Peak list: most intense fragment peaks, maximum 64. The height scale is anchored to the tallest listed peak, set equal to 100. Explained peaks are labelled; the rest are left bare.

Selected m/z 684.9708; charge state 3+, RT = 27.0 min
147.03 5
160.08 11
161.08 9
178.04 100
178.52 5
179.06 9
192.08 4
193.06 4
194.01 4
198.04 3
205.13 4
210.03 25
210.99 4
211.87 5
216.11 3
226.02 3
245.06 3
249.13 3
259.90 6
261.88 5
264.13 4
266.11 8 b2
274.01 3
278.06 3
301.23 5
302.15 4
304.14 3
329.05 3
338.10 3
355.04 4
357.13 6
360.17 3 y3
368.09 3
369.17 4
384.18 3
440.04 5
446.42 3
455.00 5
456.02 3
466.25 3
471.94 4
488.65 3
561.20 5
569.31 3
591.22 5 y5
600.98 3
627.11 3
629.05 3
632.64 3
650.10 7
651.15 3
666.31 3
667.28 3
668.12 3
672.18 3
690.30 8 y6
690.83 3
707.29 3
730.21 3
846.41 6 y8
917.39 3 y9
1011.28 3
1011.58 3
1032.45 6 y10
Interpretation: (+57.02)-AHIC(+57.02)SHEEDAGVVC(+57.02)AGQR, unlikely; or AH(+57.02)IC(+57.02)SHEEDAGVVC(+57.02)AGQR, unlikely; or AHIC(+57.02)SH(+57.02)EEDAGVVC(+57.02)AGQR, unlikely
Measured neutral mass: 2051.891 Da

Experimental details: Enzymatic digestion was performed using trypsin. Precursor fragmentation: HCD. Expect fragment mass errors of up to 0.5 m/z.